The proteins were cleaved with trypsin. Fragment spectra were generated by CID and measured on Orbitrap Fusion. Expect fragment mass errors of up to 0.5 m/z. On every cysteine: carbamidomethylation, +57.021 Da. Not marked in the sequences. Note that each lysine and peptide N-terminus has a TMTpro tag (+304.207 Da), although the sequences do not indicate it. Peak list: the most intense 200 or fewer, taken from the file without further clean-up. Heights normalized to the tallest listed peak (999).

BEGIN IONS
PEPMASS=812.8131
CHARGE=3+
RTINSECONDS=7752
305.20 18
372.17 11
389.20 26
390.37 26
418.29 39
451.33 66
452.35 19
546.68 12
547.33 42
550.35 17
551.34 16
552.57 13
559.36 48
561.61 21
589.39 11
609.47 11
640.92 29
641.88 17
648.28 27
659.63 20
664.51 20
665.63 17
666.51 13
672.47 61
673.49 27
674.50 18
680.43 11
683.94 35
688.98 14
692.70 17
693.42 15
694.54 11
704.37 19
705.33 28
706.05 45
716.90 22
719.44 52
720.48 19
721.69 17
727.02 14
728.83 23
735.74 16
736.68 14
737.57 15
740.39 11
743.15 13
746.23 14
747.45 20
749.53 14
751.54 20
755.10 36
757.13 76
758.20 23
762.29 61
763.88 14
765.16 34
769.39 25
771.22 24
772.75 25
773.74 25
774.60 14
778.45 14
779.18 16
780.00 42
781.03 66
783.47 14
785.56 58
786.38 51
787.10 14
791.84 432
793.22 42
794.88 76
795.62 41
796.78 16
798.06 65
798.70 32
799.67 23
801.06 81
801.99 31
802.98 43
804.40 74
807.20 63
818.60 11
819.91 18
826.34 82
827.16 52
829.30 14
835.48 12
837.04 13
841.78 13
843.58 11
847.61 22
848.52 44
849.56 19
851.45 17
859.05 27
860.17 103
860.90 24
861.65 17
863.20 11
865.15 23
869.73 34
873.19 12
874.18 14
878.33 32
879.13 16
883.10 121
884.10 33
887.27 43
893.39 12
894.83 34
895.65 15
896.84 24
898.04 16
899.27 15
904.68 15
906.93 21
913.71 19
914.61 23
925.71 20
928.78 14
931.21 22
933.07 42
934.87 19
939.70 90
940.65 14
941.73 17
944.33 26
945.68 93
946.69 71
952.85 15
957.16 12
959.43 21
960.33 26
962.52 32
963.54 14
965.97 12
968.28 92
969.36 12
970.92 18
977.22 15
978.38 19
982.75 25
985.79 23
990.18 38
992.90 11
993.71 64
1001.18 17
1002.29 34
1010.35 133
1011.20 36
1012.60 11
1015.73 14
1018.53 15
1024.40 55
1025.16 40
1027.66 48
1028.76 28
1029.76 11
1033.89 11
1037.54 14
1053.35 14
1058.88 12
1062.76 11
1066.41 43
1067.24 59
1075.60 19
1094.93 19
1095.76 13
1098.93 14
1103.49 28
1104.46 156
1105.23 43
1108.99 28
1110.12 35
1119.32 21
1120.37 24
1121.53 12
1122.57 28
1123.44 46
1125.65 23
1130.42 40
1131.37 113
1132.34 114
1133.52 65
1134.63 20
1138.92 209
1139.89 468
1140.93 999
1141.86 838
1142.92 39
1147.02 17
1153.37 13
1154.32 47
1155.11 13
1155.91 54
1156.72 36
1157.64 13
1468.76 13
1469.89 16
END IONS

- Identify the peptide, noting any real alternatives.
  1) LETAEKENQILGITLR: 99%

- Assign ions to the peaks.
  389.20,y3
559.36,y5
672.47,y6
785.56,y7
1027.66,y9
945.68,y14^2+
1010.35,y15^2+
418.29,b1
547.33,b2
648.28,b3
719.44,b4
848.52,b5
826.34,b9^2+
883.10,b10^2+
939.70,b11^2+
968.28,b12^2+
1131.37,b15^2+
673.49,y6 isotope
720.48,b4 isotope
849.56,b5 isotope
1028.76,y9 isotope

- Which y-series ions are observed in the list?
  y3, y5, y6, y7, y9, y14 and y15.

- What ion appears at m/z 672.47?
  The peak at m/z 672.47 is the ion y6, which here means the last 6 residues (LGITLR), charge 1+.

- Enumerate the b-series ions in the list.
  b1, b2, b3, b4, b5, b9, b10, b11, b12 and b15.